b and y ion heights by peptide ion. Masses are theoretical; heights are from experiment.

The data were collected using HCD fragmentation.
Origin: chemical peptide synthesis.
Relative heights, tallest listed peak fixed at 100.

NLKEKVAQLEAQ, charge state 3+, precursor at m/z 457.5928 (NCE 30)
<peaks>
911.531 5 "b(8)"
783.472 10 "b(7)"
712.435 5 "b(6)"
612.851 11 "b(11)(2+)"
577.332 16 "b(10)(2+)"
512.811 14 "b(9)(2+)"
485.272 9 "b(4)"
456.269 16 "b(8)(2+)"
356.229 2 "b(3)"
228.134 27 "b(2)"
218.114 17 "y(2)"
147.076 100 "y(1)"
</peaks>

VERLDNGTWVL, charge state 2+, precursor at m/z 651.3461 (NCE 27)
<peaks>
1170.590 12 "b(10)"
1073.574 3 "y(9)"
1071.522 100 "b(9)"
885.442 51 "b(8)"
784.395 5 "b(7)"
727.373 5 "b(6)"
613.330 4 "b(5)"
585.799 10 "b(10)(2+)"
536.265 21 "b(9)(2+)"
443.225 3 "b(8)(2+)"
417.250 2 "y(3)"
385.219 2 "b(3)"
231.170 26 "y(2)"
229.118 3 "b(2)"
132.102 6 "y(1)"
</peaks>

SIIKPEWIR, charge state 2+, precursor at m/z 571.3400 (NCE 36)
<peaks>
941.557 28 "y(7)"
828.473 29 "y(6)"
700.378 100 "y(5)"
603.325 3 "y(4)"
474.282 9 "y(3)"
414.740 7 "y(6)(2+)"
350.692 4 "y(5)(2+)"
314.207 2 "b(3)"
288.203 2 "y(2)"
201.123 22 "b(2)"
175.119 9 "y(1)"
</peaks>

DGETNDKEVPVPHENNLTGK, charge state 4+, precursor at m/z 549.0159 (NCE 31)
<peaks>
1205.627 1 "y(11)"
1009.506 25 "y(9)"
988.422 2 "b(9)"
912.453 6 "y(8)"
889.353 17 "b(8)"
838.934 2 "y(15)(2+)"
781.420 2 "y(14)(2+)"
775.394 10 "y(7)"
760.311 2 "b(7)"
717.373 2 "y(13)(2+)"
693.343 10 "y(19)(3+)"
674.336 10 "y(18)(3+)"
652.852 4 "y(12)(2+)"
646.352 4 "y(6)"
631.322 22 "y(17)(3+)"
603.317 27 "y(11)(2+)"
597.639 3 "y(16)(3+)"
554.791 5 "y(10)(2+)"
505.257 100 "y(9)(2+)"
456.730 12 "y(8)(2+)"
445.180 1 "b(8)(2+)"
402.547 11 "y(11)(3+)"
305.182 5 "y(3)"
302.098 4 "b(3)"
204.134 6 "y(2)"
173.056 8 "b(2)"
147.113 3 "y(1)"
</peaks>